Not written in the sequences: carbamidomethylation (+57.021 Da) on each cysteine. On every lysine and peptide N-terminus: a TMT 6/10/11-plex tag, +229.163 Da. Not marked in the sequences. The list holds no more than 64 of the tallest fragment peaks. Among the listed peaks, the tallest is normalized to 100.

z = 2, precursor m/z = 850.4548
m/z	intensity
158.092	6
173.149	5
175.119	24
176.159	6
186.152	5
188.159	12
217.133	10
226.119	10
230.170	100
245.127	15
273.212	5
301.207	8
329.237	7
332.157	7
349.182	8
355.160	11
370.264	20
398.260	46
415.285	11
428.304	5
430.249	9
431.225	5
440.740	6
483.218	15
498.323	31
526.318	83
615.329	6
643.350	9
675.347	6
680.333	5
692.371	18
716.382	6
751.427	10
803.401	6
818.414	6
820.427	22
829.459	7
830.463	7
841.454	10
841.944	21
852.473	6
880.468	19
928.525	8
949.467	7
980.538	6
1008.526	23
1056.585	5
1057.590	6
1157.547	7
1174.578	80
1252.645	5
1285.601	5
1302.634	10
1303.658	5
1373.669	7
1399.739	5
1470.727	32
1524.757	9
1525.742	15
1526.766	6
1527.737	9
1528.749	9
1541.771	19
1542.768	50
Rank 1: PAQPQEQPFVSSR, 99%
Calculated mass: 1698.8892 Da
Matched intensity: 66%
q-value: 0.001
Precursor neutral mass: 1698.895 Da
Peak annotations:
  158.09 y1-NH3
  175.12 y1
  226.12 internal QP
  230.17 intact tag
  245.13 y2-NH3
  332.16 y3-NH3
  349.18 y3
  355.16 internal PQE
  370.26 a2
  398.26 b2
  431.23 y4-NH3
  483.22 internal QPQE
  498.32 a3
  526.32 b3
  675.35 y6-NH3
  692.37 y6
  751.43 b5
  803.40 y7-NH3
  820.43 y7
  841.94 parent-NH3²⁺
  852.47 a6
  880.47 b6
  949.47 y8
  980.54 a7
  1008.53 b7
  1157.55 y10-NH3
  1174.58 y10
  1252.65 b9
  1285.60 y11-NH3
  1302.63 y11
  1373.67 y12

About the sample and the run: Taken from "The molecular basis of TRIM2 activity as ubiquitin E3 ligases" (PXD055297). Organisms in this study: Homo sapiens and Mus musculus. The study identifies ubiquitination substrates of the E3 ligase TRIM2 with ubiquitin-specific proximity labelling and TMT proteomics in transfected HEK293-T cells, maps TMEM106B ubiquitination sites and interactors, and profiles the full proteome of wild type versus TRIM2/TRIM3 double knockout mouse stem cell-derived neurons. Conditions of this sample: method: TMT isobaric labelling, high pH reversed-phase fractionation, nanoLC-MS/MS DDA; fraction: fraction 7. enzyme=trypsin. Fragmented by HCD.